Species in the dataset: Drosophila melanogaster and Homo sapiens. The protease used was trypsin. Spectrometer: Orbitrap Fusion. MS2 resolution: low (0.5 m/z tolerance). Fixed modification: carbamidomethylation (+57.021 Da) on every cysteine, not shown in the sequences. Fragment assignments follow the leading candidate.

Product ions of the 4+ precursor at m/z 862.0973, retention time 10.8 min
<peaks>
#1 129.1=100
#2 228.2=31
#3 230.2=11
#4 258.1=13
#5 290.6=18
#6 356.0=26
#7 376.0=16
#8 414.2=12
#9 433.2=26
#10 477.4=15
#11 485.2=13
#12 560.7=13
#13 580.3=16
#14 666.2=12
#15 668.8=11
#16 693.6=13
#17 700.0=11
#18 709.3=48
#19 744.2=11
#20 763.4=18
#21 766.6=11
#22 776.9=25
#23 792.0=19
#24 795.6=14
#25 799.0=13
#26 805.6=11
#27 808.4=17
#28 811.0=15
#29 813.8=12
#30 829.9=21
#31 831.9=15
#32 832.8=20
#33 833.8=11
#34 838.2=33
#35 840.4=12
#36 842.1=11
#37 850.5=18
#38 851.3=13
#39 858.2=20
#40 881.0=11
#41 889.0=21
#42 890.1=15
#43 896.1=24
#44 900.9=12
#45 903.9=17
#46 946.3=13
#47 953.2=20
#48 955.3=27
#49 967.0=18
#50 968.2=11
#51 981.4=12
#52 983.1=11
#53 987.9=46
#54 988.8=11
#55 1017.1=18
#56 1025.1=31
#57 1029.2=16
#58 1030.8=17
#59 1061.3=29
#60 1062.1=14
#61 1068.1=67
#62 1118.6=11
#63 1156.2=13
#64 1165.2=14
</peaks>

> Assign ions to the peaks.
{"y8": 1068.1, "y5": 709.3, "y24^3+": 987.9, "y6": 838.2, "b2": 228.2, "y3": 433.2, "b3": 356.0, "b15^2+": 896.1, "y7": 953.2, "b17^2+": 1017.1, "b13^2+": 763.4, "y4^2+": 290.6, "y25^3+": 1030.8, "y16^2+": 1029.2, "y4": 580.3, "b14^2+ or b21^3+": 831.9, "y9-H2O": 1165.2, "b4": 485.2}

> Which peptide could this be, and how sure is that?
VKQEPYDEEGVNHHQNQDDDDDEEM[Oxidation]EER
ID confidence: 99%